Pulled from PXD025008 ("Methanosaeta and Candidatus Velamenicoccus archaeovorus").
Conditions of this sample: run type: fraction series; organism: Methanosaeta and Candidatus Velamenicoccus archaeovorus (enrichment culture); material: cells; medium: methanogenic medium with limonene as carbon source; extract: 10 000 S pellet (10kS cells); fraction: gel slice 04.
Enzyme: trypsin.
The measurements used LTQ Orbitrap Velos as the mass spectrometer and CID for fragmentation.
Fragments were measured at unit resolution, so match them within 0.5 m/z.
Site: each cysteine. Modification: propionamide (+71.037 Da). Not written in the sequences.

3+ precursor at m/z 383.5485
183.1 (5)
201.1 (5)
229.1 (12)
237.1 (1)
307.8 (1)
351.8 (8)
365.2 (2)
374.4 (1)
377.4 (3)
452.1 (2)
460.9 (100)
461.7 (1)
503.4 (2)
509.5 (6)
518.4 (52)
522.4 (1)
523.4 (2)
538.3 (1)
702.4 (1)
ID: LDFAAQDIKK (0.90)
Modified residues: none | Monoisotopic mass: 1147.6237 Da | Share of listed intensity explained: 89% | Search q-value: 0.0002
Fragment ions:
183.1 (5) <?>
201.1 (5) <a2>
229.1 (12) <b2>
237.1 (1) <?>
307.8 (1) <?>
351.8 (8) <y6^2>
365.2 (2) <?>
374.4 (1) <?>
377.4 (3) <?>
452.1 (2) <?>
460.9 (100) <y8^2>
461.7 (1) <?>
503.4 (2) <?>
509.5 (6) <y9-18^2>
518.4 (52) <y9^2 or b5>
522.4 (1) <?>
523.4 (2) <?>
538.3 (1) <?>
702.4 (1) <y6>